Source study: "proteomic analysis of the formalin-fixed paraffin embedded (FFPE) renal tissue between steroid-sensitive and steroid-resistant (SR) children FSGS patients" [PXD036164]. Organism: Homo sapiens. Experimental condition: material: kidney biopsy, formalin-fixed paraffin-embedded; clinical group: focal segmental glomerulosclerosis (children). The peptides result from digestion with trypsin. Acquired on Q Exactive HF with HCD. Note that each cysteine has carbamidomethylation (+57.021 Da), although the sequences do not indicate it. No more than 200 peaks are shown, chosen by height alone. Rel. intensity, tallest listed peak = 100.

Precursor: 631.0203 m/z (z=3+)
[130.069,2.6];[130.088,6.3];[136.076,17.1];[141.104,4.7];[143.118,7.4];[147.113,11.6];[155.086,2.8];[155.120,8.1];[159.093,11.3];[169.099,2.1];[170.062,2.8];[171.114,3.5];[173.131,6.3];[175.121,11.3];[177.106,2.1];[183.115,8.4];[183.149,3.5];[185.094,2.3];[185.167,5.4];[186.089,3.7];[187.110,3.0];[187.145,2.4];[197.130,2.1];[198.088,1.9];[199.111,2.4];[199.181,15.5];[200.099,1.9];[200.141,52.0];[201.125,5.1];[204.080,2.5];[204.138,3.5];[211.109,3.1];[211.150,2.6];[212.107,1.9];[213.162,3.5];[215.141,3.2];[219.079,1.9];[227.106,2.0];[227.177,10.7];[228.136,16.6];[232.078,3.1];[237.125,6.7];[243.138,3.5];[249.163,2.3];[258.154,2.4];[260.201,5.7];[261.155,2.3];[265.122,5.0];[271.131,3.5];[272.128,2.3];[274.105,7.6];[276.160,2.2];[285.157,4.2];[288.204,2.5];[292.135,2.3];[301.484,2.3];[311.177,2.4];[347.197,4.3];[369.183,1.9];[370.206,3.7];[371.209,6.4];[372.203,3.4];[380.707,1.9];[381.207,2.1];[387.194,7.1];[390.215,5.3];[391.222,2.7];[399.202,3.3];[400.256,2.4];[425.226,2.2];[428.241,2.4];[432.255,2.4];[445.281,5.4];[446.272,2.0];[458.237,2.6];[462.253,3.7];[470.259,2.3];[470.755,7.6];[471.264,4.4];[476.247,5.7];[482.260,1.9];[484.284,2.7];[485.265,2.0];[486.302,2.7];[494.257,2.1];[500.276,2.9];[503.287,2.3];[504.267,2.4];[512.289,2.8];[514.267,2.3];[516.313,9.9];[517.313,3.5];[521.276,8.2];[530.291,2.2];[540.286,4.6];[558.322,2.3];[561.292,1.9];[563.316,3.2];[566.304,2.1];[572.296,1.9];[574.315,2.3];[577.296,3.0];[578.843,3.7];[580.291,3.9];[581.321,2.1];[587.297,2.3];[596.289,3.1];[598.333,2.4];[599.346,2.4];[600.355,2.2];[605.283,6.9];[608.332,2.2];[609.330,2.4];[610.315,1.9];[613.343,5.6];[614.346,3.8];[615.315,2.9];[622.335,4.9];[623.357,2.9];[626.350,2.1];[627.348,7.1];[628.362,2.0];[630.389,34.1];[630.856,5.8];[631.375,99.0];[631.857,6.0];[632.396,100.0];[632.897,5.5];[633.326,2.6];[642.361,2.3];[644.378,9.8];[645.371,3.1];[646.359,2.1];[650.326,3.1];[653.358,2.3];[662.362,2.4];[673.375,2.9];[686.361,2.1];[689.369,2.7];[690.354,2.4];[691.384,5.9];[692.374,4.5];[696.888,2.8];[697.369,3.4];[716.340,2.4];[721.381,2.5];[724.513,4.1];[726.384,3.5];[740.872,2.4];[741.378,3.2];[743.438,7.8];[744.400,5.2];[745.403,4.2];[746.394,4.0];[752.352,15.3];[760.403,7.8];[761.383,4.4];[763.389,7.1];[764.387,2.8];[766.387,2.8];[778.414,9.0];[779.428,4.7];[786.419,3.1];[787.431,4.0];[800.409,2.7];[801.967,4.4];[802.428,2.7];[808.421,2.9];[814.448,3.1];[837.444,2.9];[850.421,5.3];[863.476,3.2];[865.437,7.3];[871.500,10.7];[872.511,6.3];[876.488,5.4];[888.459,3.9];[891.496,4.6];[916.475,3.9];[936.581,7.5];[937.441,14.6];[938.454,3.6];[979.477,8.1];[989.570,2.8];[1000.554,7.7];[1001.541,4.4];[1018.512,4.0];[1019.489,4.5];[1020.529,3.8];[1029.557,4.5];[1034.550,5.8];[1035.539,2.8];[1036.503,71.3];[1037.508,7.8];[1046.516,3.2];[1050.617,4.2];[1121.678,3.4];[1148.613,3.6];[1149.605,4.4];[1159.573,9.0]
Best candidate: SK(+14.02)GIYQSLEGAVQAGQLK
Confidence in the match: 85%
Formula: C83H139N23O27
Calculated monoisotopic mass: 1890.0211 Da
Precursor mass error: +9.5 ppm
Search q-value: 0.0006
Source protein: Plectin (PLEC, Q15149)
Residues the ladder does not order: S1-I4, G10-A11, G15-Q16
Peak identities: 130.088: y1-NH3, 136.076: Imm-Y, 147.113: y1, 228.136: int. GAV, 260.201: y2, 380.707: b7-H2O(2+), 400.256: b4, 445.281: y4, 516.313: y5, 517.313: y5+i, 563.316: b5, 627.348: y6-NH3, 644.378: y6, 673.375: b6-H2O, 691.384: b6, 743.438: y7, 746.394: y14(2+), 760.403: b7-H2O, 761.383: b7-NH3, 778.414: b7, 871.500: y9, 872.511: y9+i, 891.496: b8, 1000.554: y10, 1020.529: b9, 1148.613: b11